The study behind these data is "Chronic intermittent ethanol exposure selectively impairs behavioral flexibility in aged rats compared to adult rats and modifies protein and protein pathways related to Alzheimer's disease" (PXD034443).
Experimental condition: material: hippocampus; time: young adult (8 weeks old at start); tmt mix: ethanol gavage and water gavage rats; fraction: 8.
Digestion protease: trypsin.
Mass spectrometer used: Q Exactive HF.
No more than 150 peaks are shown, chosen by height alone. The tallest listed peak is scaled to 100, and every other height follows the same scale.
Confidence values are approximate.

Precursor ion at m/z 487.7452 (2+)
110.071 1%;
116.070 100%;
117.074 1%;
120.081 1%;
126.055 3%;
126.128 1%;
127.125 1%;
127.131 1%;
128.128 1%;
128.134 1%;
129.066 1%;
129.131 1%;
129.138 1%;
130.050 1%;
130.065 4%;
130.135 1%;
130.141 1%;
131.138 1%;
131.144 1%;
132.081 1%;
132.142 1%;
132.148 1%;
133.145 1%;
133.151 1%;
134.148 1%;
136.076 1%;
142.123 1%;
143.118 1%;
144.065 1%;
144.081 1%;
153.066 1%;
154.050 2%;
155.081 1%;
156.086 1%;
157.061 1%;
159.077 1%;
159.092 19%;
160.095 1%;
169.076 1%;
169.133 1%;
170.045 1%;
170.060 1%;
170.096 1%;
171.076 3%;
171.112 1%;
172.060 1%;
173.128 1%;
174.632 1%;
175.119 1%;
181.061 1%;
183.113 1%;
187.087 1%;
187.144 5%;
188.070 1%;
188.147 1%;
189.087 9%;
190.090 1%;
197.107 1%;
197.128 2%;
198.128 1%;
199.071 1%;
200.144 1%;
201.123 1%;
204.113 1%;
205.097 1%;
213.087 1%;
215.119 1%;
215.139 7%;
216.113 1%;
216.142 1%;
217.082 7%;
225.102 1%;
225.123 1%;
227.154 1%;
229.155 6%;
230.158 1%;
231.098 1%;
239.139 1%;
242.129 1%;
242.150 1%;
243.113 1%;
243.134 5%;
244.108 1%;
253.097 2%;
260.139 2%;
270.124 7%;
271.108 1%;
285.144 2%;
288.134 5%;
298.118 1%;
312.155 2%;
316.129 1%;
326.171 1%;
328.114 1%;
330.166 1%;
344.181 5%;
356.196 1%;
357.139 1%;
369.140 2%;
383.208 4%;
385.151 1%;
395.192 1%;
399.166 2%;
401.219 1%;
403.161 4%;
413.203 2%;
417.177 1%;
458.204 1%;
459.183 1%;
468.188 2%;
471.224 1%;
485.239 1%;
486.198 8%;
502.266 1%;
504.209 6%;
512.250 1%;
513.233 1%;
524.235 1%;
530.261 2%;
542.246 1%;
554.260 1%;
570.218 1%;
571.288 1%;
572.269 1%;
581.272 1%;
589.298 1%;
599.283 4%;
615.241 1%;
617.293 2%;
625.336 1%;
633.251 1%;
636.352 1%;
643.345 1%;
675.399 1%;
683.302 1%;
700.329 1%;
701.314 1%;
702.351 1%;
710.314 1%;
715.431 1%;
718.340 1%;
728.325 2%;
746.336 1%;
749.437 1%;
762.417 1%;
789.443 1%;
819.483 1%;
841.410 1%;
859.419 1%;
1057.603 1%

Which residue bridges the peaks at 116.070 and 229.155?
The gap equals 113.085 and corresponds to leucine or isoleucine (L/I), which has a residue mass of 113.084.

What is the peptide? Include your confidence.
SEWTLELP
Confidence: 99%

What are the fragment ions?
116.070 y1, 117.074 y1 13C, 126.128 reporter, 127.125 reporter, 127.131 reporter, 128.128 reporter, 128.134 reporter, 129.131 reporter, 129.138 reporter, 130.135 reporter, 130.141 reporter, 131.138 reporter, 131.144 reporter, 132.142 reporter, 132.148 reporter, 133.145 reporter, 133.151 reporter, 134.148 reporter, 159.092 W immonium, 160.095 W immonium 13C, 187.144 int TL-CO, 188.147 int TL-CO 13C, 189.087 a2, 190.090 a2 13C, 197.128 int TL-H2O, 199.071 b2-H2O, 215.139 int TL, 216.142 int TL 13C, 217.082 b2, 225.123 int LE-H2O, 229.155 y2, 230.158 y2 13C, 243.134 int LE, 260.139 int WT-CO, 270.124 int WT-H2O, 288.134 int WT, 298.118 int EW-H2O, 316.129 int EW, 326.171 int TLE-H2O, 344.181 int TLE, 383.208 int WTL-H2O, 385.151 b3-H2O, 399.166 int EWT-H2O, 401.219 int WTL, 403.161 b3, 417.177 int EWT, 504.209 b4, 530.261 int EWTL, 589.298 a5, 599.283 b5-H2O, 617.293 b5, 718.340 a6, 728.325 b6-H2O, 746.336 b6, 841.410 b7-H2O, 859.419 b7